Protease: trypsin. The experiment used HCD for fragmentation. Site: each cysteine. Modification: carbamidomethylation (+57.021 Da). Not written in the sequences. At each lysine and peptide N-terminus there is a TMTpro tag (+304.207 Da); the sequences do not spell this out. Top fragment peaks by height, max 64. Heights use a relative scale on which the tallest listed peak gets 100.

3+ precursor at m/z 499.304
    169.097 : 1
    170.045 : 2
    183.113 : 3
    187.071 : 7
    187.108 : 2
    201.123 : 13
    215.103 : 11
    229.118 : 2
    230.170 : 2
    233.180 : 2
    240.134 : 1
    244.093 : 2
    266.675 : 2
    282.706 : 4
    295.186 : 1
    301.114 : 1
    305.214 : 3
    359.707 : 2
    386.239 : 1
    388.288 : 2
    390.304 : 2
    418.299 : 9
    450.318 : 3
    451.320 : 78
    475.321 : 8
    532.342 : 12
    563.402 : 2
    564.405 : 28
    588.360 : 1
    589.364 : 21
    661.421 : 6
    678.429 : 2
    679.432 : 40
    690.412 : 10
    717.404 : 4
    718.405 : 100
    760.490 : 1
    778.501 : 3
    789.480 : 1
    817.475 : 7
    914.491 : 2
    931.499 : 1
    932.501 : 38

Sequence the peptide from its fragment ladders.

The precursor appears at m/z 499.304 with charge 3+; its neutral mass is 1494.890 Da.

Reading from the C-terminal end, the y series starts at water plus a proton (19.018):
y1 451.320: +432.302 = K(+304.21)
y2 564.405: +113.085 = L/I
y3 679.432: +115.027 = D
y4 778.501: +99.069 = V
Interval from the last y ion to the full peptide (MH+): 717.40 = a gap, left open

Starting from a proton (1.007), the b series reads from the N-terminus:
b1 418.299: +417.292 = L/I with the terminal +304.21
b2 475.321: +57.022 = G
b3 532.342: +57.021 = G
b4 589.364: +57.022 = G
b5 718.405: +129.041 = E
b6 817.475: +99.070 = V
b7 932.501: +115.026 = D
Interval from the last b ion to the full peptide (MH+ less H2O): 545.39 = a gap that could be K(+304.21) + L/I

Matched peptide: LGGGEVDLK. Calculated mass: 1494.890 Da. The steps do not tell L from I, so the letters chosen there are not shown by the ladders.

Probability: 99%
Fragment annotation:
internal-GE: 187.07
internal-VD-CO: 187.11
internal-EV-CO: 201.12
internal-VD: 215.10
internal-EV: 229.12
internal-GGE: 244.09
y2²⁺: 282.71
internal-GGGE: 301.11
tag ion: 305.21
a1: 390.30
b1: 418.30
y1: 451.32
b2: 475.32
b3: 532.34
y2: 564.41
b4: 589.36
y3-H2O: 661.42
y3: 679.43
a5: 690.41
b5: 718.41
y4-H2O: 760.49
y4: 778.50
a6: 789.48
b6: 817.48
b7-H2O: 914.49
b7: 932.50